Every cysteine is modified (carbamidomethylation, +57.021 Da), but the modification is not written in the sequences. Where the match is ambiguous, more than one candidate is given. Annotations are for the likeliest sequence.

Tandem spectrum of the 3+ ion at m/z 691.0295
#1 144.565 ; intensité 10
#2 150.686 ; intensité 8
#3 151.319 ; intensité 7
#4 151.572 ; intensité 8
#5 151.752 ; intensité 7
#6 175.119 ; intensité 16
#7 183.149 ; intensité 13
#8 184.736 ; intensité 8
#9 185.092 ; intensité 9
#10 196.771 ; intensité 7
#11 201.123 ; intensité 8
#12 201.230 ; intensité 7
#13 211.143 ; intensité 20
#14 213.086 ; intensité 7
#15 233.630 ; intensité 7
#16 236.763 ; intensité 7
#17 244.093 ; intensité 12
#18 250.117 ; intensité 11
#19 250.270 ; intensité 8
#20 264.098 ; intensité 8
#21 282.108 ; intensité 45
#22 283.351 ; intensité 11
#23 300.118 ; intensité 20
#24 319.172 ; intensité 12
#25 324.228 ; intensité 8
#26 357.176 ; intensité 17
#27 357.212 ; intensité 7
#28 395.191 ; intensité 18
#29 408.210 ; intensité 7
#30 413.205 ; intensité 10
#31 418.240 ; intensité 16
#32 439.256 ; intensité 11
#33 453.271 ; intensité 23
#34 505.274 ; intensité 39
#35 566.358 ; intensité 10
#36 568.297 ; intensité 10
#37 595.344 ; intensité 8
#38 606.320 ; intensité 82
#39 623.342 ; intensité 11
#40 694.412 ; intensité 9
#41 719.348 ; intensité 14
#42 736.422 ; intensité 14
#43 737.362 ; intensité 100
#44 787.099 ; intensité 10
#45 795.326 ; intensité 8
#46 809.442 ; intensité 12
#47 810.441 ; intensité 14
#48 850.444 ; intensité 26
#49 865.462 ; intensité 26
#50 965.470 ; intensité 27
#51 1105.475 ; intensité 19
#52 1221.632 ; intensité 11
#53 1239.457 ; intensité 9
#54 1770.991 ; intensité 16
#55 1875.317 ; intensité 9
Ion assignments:
y7	737.362
y6	606.320
b3-H2O	282.108
y5	505.274
y9	965.470
y8	850.444
b8	865.462
internal PLLE	453.271
internal LP	211.143
b3	300.118
b4-H2O	395.191
internal LQD	357.176
y4	418.240
y1	175.119
b7	736.422
y7-H2O	719.348
internal LP-CO	183.149
y3	319.172
internal QD	244.093
b11	1221.632
b6	623.342
b4	413.205
internal PLLEL	566.358
a2	185.092
internal PLLELQ	694.412
a6	595.344
internal SL	201.123
internal LPL	324.228
b2	213.086
Sequence: DPSLPLLELQDIMTSVSGR
Reliability: 99%
Alternative assignments: -
Modifications: none | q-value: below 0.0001 | Observed mass: 2070.067 Da | Order not fixed by the main ion series: D1-P2, P5-L6, L9-Q10, S17-G18

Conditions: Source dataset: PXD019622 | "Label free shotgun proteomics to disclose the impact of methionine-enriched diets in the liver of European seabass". The biological source of the sample is Dicentrarchus labrax. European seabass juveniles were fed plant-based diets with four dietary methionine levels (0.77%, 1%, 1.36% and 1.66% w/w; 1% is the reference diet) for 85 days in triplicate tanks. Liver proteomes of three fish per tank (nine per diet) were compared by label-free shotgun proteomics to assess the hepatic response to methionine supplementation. Sample conditions: material: liver; time: 85 days of feeding. The proteins had been digested by trypsin. The instrument was Q Exactive.